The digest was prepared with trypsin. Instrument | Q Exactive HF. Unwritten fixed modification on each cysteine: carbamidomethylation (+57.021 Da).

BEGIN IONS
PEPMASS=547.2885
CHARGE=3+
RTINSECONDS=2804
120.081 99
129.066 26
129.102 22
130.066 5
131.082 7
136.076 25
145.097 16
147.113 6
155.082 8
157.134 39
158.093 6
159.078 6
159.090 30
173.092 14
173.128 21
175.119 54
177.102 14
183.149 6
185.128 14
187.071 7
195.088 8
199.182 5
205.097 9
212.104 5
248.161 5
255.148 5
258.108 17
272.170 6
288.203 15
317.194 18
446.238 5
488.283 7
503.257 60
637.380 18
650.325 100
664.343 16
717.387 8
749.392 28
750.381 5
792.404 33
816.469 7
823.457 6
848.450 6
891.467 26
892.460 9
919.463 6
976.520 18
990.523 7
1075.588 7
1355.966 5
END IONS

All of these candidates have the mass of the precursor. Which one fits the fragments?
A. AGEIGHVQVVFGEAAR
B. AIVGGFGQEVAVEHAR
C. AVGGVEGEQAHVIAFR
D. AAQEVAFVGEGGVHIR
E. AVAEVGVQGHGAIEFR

Selected: A, AGEIGHVQVVFGEAAR.

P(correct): 99%
Marked peaks:
175.119: y1
317.194: y3
446.238: y4
503.257: y5
650.325: y6
749.392: y7
976.520: y9
1075.588: y10
129.066: b2
258.108: b3
664.343: b7
792.404: b8
891.467: b9
158.093: y1-NH3
159.078: GE-CO internal
177.102: FG-CO internal
187.071: GE internal
195.088: GH internal
205.097: FG internal
120.081: Imm-F